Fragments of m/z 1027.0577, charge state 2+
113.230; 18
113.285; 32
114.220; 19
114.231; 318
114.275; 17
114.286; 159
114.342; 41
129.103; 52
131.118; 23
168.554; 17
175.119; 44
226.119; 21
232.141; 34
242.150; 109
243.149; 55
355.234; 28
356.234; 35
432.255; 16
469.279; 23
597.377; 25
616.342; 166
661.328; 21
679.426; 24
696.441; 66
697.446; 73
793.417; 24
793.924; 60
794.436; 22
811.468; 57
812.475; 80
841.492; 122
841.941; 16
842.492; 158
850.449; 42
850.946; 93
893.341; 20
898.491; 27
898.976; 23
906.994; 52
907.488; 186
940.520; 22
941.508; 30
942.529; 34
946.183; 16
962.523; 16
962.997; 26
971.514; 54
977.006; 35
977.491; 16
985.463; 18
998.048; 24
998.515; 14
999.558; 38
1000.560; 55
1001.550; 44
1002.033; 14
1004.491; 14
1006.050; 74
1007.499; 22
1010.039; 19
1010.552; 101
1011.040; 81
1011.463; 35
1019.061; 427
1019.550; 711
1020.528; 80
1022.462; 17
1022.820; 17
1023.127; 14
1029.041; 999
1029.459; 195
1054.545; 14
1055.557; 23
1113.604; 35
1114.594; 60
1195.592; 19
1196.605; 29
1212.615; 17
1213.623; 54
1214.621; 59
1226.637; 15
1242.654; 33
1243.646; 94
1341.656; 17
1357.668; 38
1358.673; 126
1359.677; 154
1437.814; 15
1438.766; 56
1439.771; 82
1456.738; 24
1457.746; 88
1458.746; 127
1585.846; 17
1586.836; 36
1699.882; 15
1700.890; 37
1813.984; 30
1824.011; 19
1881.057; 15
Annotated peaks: y1 +R (175.119); y2 +G (232.141); y4 +SL (432.255); y6 +PS (616.342); y8 +PK (841.492); y9 +T (942.529); y10 +G (999.558); y11 +N (1113.604); y12 +E (1242.654); y13 +D (1357.668); y14 +V (1456.738); b2 +LQ (242.150); b3 +L (355.234); b4 +N (469.279); b5 +K (597.377); b6 +V (696.441); b7 +D (811.468); b8 +E (940.520); b9 +N (1054.545); b11 +GT (1212.615); b7-NH3 (794.436); b11-NH3 (1195.592)
Best hit: LQLNKVDENGTPKPSSLGR (highly likely)
Formula: C87H149N27O30 | Share of listed intensity explained: 14% | Bonds covered: 14 of 18 | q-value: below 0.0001 | Observed mass: 2052.101 Da | Order taken from the database: L1-Q2, P12-K13, P14-S15, S16-L17

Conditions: Proteins were cut into peptides with trypsin. Fragment spectra were generated by HCD and measured on Orbitrap Exploris 480.